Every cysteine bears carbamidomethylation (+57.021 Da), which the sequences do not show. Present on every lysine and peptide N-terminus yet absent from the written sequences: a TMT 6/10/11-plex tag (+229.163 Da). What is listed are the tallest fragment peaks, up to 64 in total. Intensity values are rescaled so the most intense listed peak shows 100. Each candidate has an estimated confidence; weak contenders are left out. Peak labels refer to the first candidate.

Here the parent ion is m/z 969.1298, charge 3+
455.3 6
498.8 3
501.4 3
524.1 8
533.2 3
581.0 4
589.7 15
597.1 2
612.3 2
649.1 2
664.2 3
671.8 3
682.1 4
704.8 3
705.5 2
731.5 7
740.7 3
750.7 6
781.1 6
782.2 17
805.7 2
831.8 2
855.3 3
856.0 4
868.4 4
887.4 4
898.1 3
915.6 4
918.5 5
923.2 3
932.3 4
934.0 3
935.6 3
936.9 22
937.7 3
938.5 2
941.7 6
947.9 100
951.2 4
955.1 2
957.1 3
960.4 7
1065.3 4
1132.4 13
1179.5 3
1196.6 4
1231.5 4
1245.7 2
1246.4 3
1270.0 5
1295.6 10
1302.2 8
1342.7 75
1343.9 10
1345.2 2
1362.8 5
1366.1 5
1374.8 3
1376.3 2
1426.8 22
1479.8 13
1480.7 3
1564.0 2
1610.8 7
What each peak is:
y7	868.4
y9	1132.4
y10	1245.7
y11	1342.7
y11^2	671.8
y12	1479.8
y13	1610.8
y14^2	855.3
b9	1196.6
b10	1295.6
b11	1426.8
b12^2	782.2
b21^2	1302.2
b4-18	664.2
b9-17	1179.5
y12 isotope	1480.7
Call: SM[+15.9949]MSVQSSLVMHPIYTYGSEEQR (0.60); or SMM[+15.9949]SVQSSLVMHPIYTYGSEEQR (0.40)
These differ only in where the modification sits.
Source protein: Glutaryl-CoA dehydrogenase, mitochondrial (Gcdh, Q60759)
Location: 139-161
Observed mass: 2904.368 Da

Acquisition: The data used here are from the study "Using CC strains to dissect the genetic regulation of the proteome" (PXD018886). Sample species: Mus musculus. Sample details: material: liver; strain: Collaborative Cross inbred strains (mixed); mixed: 10 Collaborative Cross mice of both sexes plus pooled reference channel. Enzyme: trypsin. Run on Orbitrap Fusion Lumos, fragmented with CID. Expect fragment mass errors of up to 0.5 m/z.